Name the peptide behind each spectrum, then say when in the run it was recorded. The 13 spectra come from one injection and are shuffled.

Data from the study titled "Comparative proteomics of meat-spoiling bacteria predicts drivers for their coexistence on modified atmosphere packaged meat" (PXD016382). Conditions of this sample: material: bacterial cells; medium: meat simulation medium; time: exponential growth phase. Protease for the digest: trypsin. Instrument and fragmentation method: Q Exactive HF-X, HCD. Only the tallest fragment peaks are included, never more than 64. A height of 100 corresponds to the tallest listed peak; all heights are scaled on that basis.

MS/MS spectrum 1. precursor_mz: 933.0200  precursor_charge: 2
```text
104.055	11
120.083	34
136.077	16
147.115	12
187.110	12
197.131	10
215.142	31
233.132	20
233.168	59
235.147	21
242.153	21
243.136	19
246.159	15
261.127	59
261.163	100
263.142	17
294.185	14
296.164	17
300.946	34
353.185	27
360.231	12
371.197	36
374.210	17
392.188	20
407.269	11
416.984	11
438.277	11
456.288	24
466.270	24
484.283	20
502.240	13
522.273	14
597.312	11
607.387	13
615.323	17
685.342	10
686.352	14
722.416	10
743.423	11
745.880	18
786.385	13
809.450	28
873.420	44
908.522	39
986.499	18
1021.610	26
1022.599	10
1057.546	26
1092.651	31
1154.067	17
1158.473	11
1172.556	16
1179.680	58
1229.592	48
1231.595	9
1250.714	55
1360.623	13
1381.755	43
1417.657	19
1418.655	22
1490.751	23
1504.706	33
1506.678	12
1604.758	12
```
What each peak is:
ion	m/z
y1 +K	147.115
y2 +F	294.185
y3 +L	407.269
y5 +SL	607.387
y6 +D	722.416
y7 +S	809.450
y8 +V	908.522
y9 +I	1021.610
y10 +A	1092.651
y11 +S	1179.680
y12 +A	1250.714
y13 +M	1381.755
b2 +EI	243.136
b4 +AG	371.197
b5 +L	484.283
b6 +M	615.323
b3-H2O	296.164
b4-H2O	353.185
b5-H2O	466.270
b6-H2O	597.312
a2	215.142
a5	456.288
int. VS	187.110
int. LF-CO	233.168
int. IAG	242.153
int. LF	261.163
imm M	104.055
imm F	120.083
Best hit: EIAGLMASAIVSDSLLFK, probability 99%
Eluted at 69.1 min

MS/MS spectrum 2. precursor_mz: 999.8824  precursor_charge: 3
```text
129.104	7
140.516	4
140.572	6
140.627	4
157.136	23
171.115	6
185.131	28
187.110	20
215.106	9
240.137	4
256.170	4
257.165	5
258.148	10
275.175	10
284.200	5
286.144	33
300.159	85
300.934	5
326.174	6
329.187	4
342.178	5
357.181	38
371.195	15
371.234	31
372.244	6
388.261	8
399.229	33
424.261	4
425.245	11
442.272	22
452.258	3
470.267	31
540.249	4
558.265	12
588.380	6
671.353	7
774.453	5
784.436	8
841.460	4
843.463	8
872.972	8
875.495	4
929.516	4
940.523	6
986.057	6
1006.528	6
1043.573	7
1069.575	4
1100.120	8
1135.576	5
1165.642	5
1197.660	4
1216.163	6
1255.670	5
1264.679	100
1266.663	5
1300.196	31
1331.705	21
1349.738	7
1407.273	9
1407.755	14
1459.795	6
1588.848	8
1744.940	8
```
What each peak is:
ion	m/z
y2 +QK	275.175
y3 +I	388.261
y5 +SL	588.380
y7 +GE	774.453
y8 +T	875.495
y9 +M	1006.528
y10 +E	1135.576
y12 +PV	1331.705
y13 +K	1459.795
y14 +E	1588.848
y16 +GV	1744.940
y16^2	872.972
y17^2 +L	929.516
y18^2 +L	986.057
y19^2 +D	1043.573
y20^2 +L	1100.120
y21^2 +M	1165.642
y22^2 +T	1216.163
y23^2 +P	1264.679
y24^2 +A	1300.196
y25^2 +V	1349.738
b2 +LA	185.131
b3 +D	300.159
b4 +V	399.229
b5 +A	470.267
y1-H2O	129.104
y2-H2O	257.165
y2-NH3	258.148
y3-NH3	371.234
b5-H2O	452.258
a2	157.136
a5	442.272
int. VA	171.115
int. DV-CO	187.110
int. DV	215.106
int. LLG	284.200
int. ADV	286.144
int. PVE	326.174
int. ADVA	357.181
int. PTMLD	558.265
int. PTMLDL	671.353
Best hit: LADVAPTMLDLLGVEKPVEMTGESLIQK, probability 99%
Eluted at 65.0 min

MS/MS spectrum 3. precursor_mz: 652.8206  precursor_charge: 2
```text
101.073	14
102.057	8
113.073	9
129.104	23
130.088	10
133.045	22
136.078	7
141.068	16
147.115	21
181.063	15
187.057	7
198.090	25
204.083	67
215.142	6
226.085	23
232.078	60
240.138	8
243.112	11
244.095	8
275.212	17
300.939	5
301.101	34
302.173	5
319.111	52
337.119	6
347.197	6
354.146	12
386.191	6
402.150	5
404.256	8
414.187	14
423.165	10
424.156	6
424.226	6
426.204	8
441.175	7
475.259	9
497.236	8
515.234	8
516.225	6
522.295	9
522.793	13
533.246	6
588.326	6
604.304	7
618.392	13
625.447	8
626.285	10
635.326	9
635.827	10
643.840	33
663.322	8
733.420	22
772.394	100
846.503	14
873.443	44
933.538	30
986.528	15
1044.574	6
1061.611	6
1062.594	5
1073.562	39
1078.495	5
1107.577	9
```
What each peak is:
ion	m/z
y1 +K	147.115
y3 +AE	347.197
y4 +Q	475.259
y5 +E	604.304
y7 +PA	772.394
y8 +T	873.443
y9 +L	986.528
y10 +S	1073.562
b2 +C(cam)A	232.078
b3 +S	319.111
b5 +LT	533.246
y1-H2O	129.104
y1-NH3	130.088
b3-H2O	301.101
b4-H2O	414.187
b5-H2O	515.234
a1	133.045
a2	204.083
int. LT	215.142
int. SLT	302.173
int. PAEQ	426.204
int. PAEQAE	626.285
imm Q	101.073
imm E	102.057
Best hit: C(cam)ASLTPAEQAEK, probability 99%
Eluted at 29.7 min

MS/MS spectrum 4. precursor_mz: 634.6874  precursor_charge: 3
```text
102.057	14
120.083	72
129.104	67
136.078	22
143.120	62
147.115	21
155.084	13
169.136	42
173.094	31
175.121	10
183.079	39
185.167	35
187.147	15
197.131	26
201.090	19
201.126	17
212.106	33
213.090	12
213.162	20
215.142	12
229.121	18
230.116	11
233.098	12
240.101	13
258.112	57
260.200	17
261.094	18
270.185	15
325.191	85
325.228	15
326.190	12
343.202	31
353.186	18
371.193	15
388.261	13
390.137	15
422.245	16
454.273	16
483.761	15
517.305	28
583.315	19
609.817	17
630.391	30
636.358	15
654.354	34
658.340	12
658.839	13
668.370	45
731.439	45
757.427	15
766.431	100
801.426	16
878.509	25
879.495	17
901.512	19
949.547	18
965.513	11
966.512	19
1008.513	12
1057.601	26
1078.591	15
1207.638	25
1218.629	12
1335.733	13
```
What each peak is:
ion	m/z
y1 +K	147.115
y2 +L	260.200
y3 +Q	388.261
y4 +E	517.305
y5 +L	630.391
y6 +T	731.439
y7 +F	878.509
y8 +A	949.547
y9 +E	1078.591
y10 +E	1207.638
y11 +K	1335.733
y11^2	668.370
y13^2 +PV	766.431
b2 +EA	201.090
b3 +G	258.112
b4 +I	371.193
y1-H2O	129.104
y13-H2O^2	757.427
b2-H2O	183.079
b3-H2O	240.101
b4-H2O	353.186
a1	102.057
a2	173.094
a3	230.116
a4	343.202
int. PV-CO	169.136
int. TL-CO	187.147
int. PV	197.131
int. TL	215.142
int. PVK	325.228
int. PVKE	454.273
int. PVKEE	583.315
int. PVKEEA	654.354
imm F	120.083
Best hit: EAGIPVKEEAFTLEQLK, probability 99%
Eluted at 51.1 min

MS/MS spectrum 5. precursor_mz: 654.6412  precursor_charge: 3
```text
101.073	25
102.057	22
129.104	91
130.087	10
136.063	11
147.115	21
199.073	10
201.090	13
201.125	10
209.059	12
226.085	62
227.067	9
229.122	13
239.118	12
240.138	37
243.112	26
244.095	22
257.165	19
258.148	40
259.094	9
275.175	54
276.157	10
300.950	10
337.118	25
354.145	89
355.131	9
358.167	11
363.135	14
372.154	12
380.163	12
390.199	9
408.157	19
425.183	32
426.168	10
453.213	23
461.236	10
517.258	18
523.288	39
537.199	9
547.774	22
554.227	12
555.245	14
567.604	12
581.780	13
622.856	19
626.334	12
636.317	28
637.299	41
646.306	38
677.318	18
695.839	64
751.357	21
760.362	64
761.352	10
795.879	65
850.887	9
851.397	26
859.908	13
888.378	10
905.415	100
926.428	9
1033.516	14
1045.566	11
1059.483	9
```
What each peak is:
ion	m/z
y1 +K	147.115
y2 +Q	275.175
y3 +D	390.199
y4 +A	461.236
y6 +SE	677.318
y8 +PM	905.415
y8^2	453.213
y9 +K	1033.516
y9^2	517.258
y10^2 +E	581.780
y11^2 +E	646.306
y12^2 +V	695.839
y13^2 +E	760.362
y14^2 +A	795.879
y15^2 +Q	859.908
b2 +EN	244.095
b3 +Q	372.154
y1-H2O	129.104
y1-NH3	130.087
y2-H2O	257.165
y2-NH3	258.148
y8-NH3	888.378
y11-H2O^2	637.299
y13-H2O^2	751.357
y15-NH3^2	851.397
b2-H2O	226.085
b2-NH3	227.067
b3-H2O	354.145
b3-NH3	355.131
b4-H2O	425.183
b4-NH3	426.168
b5-H2O	554.227
a1	102.057
int. AE	201.090
int. EV-CO	201.125
int. EV	229.122
int. NQ	243.112
int. EE	259.094
int. EVE	358.167
imm Q	101.073
Best hit: ENQAEVEEKPMSEADQK, probability 99%
Eluted at 29.2 min

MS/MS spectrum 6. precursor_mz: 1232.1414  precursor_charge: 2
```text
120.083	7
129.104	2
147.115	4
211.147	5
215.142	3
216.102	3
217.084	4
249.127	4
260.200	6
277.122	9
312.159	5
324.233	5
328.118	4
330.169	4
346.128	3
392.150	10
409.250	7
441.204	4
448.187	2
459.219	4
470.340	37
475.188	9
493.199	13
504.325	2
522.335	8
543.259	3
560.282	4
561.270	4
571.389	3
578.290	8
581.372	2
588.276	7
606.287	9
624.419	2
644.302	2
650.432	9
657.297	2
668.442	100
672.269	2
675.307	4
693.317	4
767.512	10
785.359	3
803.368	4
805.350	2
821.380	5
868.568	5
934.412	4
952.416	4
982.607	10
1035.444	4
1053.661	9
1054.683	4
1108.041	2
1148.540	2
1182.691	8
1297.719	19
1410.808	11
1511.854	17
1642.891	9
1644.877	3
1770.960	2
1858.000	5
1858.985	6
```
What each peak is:
ion	m/z
y1 +K	147.115
y2 +I	260.200
y4 +PL	470.340
y5 +T	571.389
y6 +P	668.442
y7 +V	767.512
y8 +T	868.568
y9 +N	982.607
y11 +EA	1182.691
y12 +D	1297.719
y13 +L	1410.808
y14 +T	1511.854
y15 +M	1642.891
y16 +Q	1770.960
y17 +S	1858.000
b2 +FE	277.122
b3 +D	392.150
b4 +T	493.199
b5 +L	606.287
b6 +S	693.317
b7 +Q	821.380
b8 +M	952.416
y1-H2O	129.104
y6-H2O	650.432
b4-H2O	475.188
b5-H2O	588.276
b6-H2O	675.307
b7-H2O	803.368
b8-H2O	934.412
b10-H2O	1148.540
a2	249.127
a5	578.290
int. PL	211.147
int. TL	215.142
int. SQ	216.102
int. DT	217.084
int. DTL-H2O	312.159
int. PLI	324.233
int. EDT-H2O	328.118
int. DTL	330.169
int. EDT	346.128
int. PTPL	409.250
int. PTPLI	522.335
imm F	120.083
Best hit: FEDTLSQMTLDEANTVPTPLIK, probability 99%
Eluted at 59.2 min

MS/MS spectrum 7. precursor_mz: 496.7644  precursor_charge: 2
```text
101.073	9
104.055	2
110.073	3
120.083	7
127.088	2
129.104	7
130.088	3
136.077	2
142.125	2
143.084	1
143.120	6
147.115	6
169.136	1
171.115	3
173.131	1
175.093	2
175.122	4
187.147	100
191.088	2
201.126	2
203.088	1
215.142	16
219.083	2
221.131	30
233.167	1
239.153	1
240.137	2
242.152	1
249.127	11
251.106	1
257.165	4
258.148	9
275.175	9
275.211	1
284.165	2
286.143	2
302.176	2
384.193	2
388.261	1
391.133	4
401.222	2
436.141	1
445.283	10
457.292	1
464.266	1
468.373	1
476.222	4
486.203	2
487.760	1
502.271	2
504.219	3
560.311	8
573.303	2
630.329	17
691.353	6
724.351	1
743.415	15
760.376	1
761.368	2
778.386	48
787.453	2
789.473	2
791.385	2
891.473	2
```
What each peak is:
ion	m/z
y1 +K	147.115
y2 +Q	275.175
y3 +I	388.261
y4 +G	445.283
y5 +D	560.311
y6 +M	691.353
y7 +S	778.386
y8 +L	891.473
b2 +TL	215.142
b3 +S	302.176
y1-H2O	129.104
y1-NH3	130.088
y2-H2O	257.165
y2-NH3	258.148
y7-H2O	760.376
b3-H2O	284.165
a2	187.147
p-H2O^2	487.760
int. GI-CO	143.120
int. GI	171.115
int. LS-CO	173.131
int. SM-CO	191.088
int. LS	201.126
int. SM	219.083
int. IQ	242.152
int. DGI	286.143
int. SMDG	391.133
imm Q	101.073
imm M	104.055
Best hit: TLSMDGIQK, probability 99%
Eluted at 37.9 min

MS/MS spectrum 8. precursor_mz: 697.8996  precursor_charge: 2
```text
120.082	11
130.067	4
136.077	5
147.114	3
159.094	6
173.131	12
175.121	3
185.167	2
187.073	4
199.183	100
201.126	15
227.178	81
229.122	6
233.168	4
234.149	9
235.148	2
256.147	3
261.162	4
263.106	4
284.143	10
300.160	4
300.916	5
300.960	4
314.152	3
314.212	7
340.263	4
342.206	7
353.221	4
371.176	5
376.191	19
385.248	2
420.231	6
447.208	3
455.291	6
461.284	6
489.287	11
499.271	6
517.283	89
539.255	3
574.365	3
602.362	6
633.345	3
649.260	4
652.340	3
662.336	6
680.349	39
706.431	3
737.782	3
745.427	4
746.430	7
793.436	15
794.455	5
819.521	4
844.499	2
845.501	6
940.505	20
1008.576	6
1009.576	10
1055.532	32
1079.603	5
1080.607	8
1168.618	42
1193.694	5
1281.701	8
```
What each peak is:
ion	m/z
y1 +K	147.114
y2 +S	234.149
y3 +W	420.231
y4 +P	517.283
y5 +Y	680.349
y6 +I	793.436
y7 +F	940.505
y8 +D	1055.532
y9 +L	1168.618
y10 +L	1281.701
b2 +IL	227.178
b3 +L	340.263
b4 +D	455.291
b5 +F	602.362
y4-H2O	499.271
y5-H2O	662.336
a2	199.183
a5	574.365
int. LD	229.122
int. FI-CO	233.168
int. PW-CO	256.147
int. FI	261.162
int. DF	263.106
int. PW	284.143
int. LLD	342.206
int. PWS	371.176
int. LDF	376.191
int. YPW	447.208
int. DFIY	539.255
imm F	120.082
imm Y	136.077
imm W	159.094
Best hit: ILLDFIYPWSK, probability 99%
Apparently also in the isolation window: SILAYVLDQTLR [z=2] - y1 175.121, b2 201.126, b3 314.212, b4 385.248, y6 745.427, y7 844.499
Eluted at 65.5 min

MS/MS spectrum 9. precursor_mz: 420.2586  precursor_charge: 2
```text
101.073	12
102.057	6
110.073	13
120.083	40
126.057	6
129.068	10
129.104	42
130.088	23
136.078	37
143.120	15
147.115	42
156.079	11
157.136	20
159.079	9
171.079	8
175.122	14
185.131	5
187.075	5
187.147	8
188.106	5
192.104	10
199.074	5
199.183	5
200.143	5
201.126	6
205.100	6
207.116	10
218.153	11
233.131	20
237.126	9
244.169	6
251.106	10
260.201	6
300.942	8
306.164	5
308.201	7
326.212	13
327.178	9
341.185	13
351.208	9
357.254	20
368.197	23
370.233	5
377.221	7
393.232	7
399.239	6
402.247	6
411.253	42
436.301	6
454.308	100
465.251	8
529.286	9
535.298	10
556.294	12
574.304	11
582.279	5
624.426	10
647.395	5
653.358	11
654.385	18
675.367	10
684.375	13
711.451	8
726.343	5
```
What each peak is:
ion	m/z
y1 +K	147.115
y2 +L	260.201
y3 +P	357.254
y4 +P	454.308
y7 +SGL	711.451
y1-H2O	129.104
y1-NH3	130.088
y4-H2O	436.301
b2-NH3	199.074
b4-H2O	368.197
b5-H2O	465.251
a1	101.073
a2	188.106
p-H2O^2	411.253
int. LPP	308.201
Best hit: QSGLPPLK, probability 99%
Eluted at 37.1 min

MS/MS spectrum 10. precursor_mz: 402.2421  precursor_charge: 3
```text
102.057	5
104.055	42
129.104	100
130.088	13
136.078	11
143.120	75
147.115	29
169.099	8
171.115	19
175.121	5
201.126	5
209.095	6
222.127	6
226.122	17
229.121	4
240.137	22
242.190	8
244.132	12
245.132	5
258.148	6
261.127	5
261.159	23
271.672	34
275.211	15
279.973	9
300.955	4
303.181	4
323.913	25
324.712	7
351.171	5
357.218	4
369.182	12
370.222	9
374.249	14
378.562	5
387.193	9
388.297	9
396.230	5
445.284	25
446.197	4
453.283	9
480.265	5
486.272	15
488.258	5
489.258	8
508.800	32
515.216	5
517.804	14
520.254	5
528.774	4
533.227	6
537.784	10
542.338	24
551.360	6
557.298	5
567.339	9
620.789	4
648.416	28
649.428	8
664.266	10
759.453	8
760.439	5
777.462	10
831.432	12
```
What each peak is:
ion	m/z
y1 +K	147.115
y2 +K	275.211
y3 +L	388.297
y4 +Y	551.360
y5 +P	648.416
y5^2	324.712
y6 +E	777.462
y7^2 +K	453.283
y8^2 +E	517.804
y9^2 +V	567.339
y9^3	378.562
b2 +AV	171.115
b5 +EKE	557.298
y1-H2O	129.104
y1-NH3	130.088
y6-H2O	759.453
y6-NH3	760.439
y8-H2O^2	508.800
a2	143.120
int. VEK	357.218
int. EKE-H2O	369.182
int. EKE	387.193
imm E	102.057
imm Y	136.078
Best hit: AVEKEPYLKK, probability 99%
Apparently also in the isolation window: MDKSDSPALNK [z=3] - y2 261.159, y4 445.284, y5 542.338, b6 664.266, y8 831.432
Eluted at 24.9 min

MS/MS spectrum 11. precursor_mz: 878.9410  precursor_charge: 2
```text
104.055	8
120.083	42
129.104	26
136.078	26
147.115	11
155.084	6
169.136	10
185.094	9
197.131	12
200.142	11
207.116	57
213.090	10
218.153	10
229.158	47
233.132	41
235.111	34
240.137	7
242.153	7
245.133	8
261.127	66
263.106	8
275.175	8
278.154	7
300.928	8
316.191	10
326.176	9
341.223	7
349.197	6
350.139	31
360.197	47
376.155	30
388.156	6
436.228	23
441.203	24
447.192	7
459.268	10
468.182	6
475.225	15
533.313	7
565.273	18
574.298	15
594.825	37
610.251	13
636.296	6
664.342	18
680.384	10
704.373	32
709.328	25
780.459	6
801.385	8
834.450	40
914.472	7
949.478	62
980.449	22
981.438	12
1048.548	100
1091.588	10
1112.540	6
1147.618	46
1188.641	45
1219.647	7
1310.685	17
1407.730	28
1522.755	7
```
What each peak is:
ion	m/z
y1 +K	147.115
y2 +A	218.153
y3 +M	349.197
y4 +S	436.228
y5 +E	565.273
y6 +V	664.342
y8 +GL	834.450
y9 +D	949.478
y10 +V	1048.548
y11 +V	1147.618
y12 +Y	1310.685
y13 +P	1407.730
y13^2	704.373
y14 +D	1522.755
b2 +SF	235.111
b3 +D	350.139
b4 +P	447.192
b6 +YV	709.328
b9 +VDG	980.449
y1-H2O	129.104
y2-H2O	200.142
a2	207.116
int. DP-CO	185.094
int. DP	213.090
int. PY-CO	233.132
int. PY	261.127
int. FD	263.106
int. PYV	360.197
int. DPY	376.155
int. PYVV	459.268
int. DPYV	475.225
int. PYVVD	574.298
imm M	104.055
imm F	120.083
imm Y	136.078
Best hit: SFDPYVVDGLVESMAK, probability 99%
Eluted at 61.7 min

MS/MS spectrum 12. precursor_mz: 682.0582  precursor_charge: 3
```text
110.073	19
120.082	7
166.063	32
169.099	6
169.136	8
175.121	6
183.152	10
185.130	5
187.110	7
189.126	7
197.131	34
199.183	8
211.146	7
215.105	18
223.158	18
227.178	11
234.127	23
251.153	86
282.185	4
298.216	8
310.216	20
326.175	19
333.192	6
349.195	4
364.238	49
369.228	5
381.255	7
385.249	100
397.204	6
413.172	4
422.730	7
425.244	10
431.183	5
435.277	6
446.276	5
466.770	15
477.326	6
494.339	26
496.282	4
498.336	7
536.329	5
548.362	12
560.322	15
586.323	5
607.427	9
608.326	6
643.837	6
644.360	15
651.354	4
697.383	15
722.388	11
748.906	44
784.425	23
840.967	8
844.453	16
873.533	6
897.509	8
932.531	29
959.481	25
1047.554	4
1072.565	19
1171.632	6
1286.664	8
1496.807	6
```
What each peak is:
ion	m/z
y1 +R	175.121
y3 +AS	333.192
y4 +L	446.276
y5 +N	560.322
y6 +H	697.383
y6^2	349.195
y7 +F	844.453
y7^2	422.730
y8 +D	959.481
y9 +I	1072.565
y10 +V	1171.632
y10^2	586.323
y11 +D	1286.664
y11^2	643.837
y13 +PL	1496.807
y13^2	748.906
y14^2 +A	784.425
y15^2 +I	840.967
y16^2 +L	897.509
y17^3 +H	644.360
b2 +IH	251.153
b3 +L	364.238
b4 +I	477.326
b5 +A	548.362
b8 +PLD	873.533
a2	223.158
int. AP	169.099
int. PL-CO	183.152
int. IA	185.130
int. DV-CO	187.110
int. LI-CO	199.183
int. PL	211.146
int. DV	215.105
int. LI	227.178
int. IAP	282.185
int. LIA	298.216
int. PLD	326.175
int. PLDV	425.244
int. HLIA	435.277
imm H	110.073
imm F	120.082
Best hit: IHLIAPLDVIDFHNLASR, probability 99%
Eluted at 59.4 min

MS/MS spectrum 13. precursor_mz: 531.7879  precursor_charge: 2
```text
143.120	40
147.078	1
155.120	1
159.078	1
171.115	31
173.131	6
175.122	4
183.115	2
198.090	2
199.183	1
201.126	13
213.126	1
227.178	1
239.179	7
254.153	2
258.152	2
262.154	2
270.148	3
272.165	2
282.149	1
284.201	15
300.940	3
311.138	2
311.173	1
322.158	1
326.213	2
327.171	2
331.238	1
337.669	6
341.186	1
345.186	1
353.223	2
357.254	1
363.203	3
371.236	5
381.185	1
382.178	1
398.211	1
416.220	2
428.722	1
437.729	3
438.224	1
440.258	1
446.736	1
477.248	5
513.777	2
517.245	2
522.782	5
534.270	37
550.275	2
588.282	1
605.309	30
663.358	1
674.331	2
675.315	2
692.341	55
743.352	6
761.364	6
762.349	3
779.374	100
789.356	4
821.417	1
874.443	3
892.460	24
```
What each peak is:
ion	m/z
y1 +R	175.122
y2 +S	262.154
y3 +T	363.203
y4 +N	477.248
y5 +G	534.270
y6 +A	605.309
y7 +S	692.341
y8 +S	779.374
y9 +L	892.460
y9^2	446.736
b2 +GL	171.115
b3 +L	284.201
b4 +S	371.236
y5-NH3	517.245
y6-NH3	588.282
y7-H2O	674.331
y7-NH3	675.315
y7-H2O^2	337.669
y8-H2O	761.364
y8-NH3	762.349
y8-H2O^2	381.185
y9-H2O	874.443
y9-H2O^2	437.729
y9-NH3^2	438.224
b4-H2O	353.223
b5-H2O	440.258
a2	143.120
p-H2O^2	522.782
int. SA	159.078
int. LS-CO	173.131
int. LS-H2O	183.115
int. LL-CO	199.183
int. LS	201.126
int. LL	227.178
Best hit: GLLSSAGNTSR, probability 99%
Eluted at 33.5 min